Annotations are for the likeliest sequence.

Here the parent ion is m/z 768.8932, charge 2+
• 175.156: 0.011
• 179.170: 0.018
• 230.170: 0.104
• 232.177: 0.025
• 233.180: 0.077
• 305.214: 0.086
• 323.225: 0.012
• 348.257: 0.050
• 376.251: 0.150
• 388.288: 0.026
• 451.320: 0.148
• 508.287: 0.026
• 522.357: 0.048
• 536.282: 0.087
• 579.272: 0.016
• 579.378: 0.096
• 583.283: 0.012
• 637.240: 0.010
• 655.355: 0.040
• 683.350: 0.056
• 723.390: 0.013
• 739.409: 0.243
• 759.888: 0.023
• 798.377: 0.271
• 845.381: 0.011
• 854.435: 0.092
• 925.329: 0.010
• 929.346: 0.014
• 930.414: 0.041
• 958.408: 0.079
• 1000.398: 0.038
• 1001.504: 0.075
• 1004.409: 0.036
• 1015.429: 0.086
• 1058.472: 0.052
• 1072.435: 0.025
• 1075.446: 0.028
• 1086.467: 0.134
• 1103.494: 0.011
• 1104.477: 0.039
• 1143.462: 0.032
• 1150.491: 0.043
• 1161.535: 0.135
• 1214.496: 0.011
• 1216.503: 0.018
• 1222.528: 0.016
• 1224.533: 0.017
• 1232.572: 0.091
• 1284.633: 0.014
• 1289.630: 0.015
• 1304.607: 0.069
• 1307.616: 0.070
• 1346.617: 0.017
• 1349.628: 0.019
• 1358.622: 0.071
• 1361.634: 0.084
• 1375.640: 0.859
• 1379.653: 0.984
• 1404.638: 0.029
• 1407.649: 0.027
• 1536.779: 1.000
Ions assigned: 305.21 [intact tag]; 348.26 [a1]; 376.25 [b1]; 451.32 [y1]; 508.29 [a2]; 522.36 [y2]; 536.28 [b2]; 579.38 [y3]; 655.36 [a3]; 683.35 [b3]; 739.41 [y4]; 759.89 [precursor-H2O^2]; 798.38 [b4]; 854.44 [y5]; 930.41 [a5]; 958.41 [b5]; 1001.50 [y6]; 1015.43 [b6]; 1058.47 [a7]; 1086.47 [b7]; 1161.54 [y7]; 1536.78 [precursor]
Best hit: (tmtpro)-AC(cam)FDC(cam)GAK(tmtpro) (confidence 99%)
Chemical formula: C53[13C]14H107N13[15N]4O19S2 | Theoretical neutral mass: 1535.7722 Da | Bonds covered: 7 of 7 | Taxon: Rattus norvegicus | Measured neutral mass: 1535.772 Da

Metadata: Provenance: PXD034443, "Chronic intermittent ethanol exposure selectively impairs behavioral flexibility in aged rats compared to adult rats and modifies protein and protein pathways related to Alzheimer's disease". Source species: Rattus norvegicus. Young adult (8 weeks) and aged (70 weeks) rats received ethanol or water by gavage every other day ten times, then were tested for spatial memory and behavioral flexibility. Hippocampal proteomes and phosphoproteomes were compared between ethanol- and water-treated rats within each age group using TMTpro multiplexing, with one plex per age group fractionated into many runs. The sample: material: hippocampus; time: aged (70 weeks old at start); tmt mix: ethanol gavage and water gavage rats; fraction: 4. Digestion enzyme: trypsin. Data were collected on Q Exactive HF.